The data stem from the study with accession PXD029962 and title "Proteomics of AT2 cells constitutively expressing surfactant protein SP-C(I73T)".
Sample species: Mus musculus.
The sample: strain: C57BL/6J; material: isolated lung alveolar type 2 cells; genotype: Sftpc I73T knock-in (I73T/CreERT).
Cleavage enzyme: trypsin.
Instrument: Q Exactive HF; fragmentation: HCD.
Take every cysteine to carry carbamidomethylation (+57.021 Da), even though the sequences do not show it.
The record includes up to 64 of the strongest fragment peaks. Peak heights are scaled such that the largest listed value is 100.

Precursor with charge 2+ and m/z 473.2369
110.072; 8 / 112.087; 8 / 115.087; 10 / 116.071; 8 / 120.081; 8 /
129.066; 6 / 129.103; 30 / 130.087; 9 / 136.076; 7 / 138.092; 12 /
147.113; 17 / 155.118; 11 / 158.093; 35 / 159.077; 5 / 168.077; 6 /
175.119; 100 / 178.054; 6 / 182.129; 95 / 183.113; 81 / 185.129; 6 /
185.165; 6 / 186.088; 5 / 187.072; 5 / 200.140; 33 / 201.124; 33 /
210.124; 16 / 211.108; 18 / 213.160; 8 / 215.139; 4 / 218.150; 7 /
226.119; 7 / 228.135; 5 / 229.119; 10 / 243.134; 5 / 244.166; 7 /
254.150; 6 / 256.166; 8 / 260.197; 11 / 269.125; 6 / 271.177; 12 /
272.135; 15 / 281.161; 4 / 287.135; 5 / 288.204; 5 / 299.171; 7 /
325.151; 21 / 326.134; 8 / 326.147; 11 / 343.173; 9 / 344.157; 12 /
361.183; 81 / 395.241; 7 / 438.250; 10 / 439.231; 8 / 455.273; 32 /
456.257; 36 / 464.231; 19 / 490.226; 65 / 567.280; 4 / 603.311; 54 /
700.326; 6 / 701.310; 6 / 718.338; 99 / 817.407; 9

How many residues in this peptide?
Residue count: 8.

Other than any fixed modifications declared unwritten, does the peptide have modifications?
No, there is none to report.

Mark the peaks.
175.119 -> y1 +R, 361.183 -> y3 +GE, 490.226 -> y4 +E, 603.311 -> y5 +L, 718.338 -> y6 +D, 817.407 -> y7 +V, 228.135 -> b2 +QV, 158.093 -> y1-NH3, 287.135 -> y2-NH3, 343.173 -> y3-H2O, 344.157 -> y3-NH3, 700.326 -> y6-H2O, 701.310 -> y6-NH3, 210.124 -> b2-H2O, 211.108 -> b2-NH3, 325.151 -> b3-H2O, 326.134 -> b3-NH3, 567.280 -> b5-H2O, 200.140 -> a2, 464.231 -> parent-H2O^2, 159.077 -> internal-EG-CO, 187.072 -> internal-EG, 201.124 -> internal-DL-CO, 215.139 -> internal-LE-CO, 229.119 -> internal-DL, 243.134 -> internal-LE, 112.087 -> immonium R-NH3

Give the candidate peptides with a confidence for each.
QVDLEGER
ID confidence: 0.99

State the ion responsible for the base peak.
The peak at m/z 175.119 is the ion y1, which here means the last residue (R), charge 1+.

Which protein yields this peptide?
Periplakin (Ppl, Q9R269), residues 1320 to 1327.

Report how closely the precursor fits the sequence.
m/z (calc) = 473.2354; error = +3.1 ppm.

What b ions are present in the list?
b2.